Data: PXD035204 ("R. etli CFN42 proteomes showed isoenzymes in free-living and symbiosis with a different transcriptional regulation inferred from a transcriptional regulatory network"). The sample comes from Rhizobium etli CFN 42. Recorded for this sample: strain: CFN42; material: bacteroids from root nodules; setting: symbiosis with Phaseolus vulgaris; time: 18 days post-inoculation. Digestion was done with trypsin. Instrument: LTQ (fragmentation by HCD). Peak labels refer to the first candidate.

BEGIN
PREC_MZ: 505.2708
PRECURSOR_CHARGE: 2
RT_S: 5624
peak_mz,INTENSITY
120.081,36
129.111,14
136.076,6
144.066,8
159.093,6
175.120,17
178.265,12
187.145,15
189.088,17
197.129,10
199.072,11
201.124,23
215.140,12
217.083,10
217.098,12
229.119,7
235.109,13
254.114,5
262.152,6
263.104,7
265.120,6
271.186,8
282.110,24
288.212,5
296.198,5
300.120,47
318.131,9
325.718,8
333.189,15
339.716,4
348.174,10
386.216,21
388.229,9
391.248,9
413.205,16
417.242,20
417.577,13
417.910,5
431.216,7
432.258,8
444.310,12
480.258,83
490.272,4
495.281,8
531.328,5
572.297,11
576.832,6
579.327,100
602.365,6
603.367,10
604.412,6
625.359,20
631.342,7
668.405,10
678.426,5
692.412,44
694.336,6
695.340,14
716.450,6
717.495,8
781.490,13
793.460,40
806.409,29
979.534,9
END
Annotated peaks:
120.081: imm. F
175.120: y(1)
187.145: internal-TL-CO
189.088: a(2)
197.129: internal-TL-H2O
199.072: b(2)-H2O
215.140: internal-TL
217.083: b(2)
262.152: y(2)
300.120: b(3)-H2O
318.131: b(3)
333.189: y(3)
388.229: y(7)-H2O^2
413.205: b(4)-H2O
431.216: b(4)
480.258: y(4)
579.327: y(5)
692.412: y(6)
793.460: y(7)
Proposed peptides:
1. DTTLVFASR	99%
Mods: none
Error: +3.0 ppm
Intensity explained: 53%
Bond coverage: 7 of 8
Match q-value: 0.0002
Protein's organism: Rhizobium etli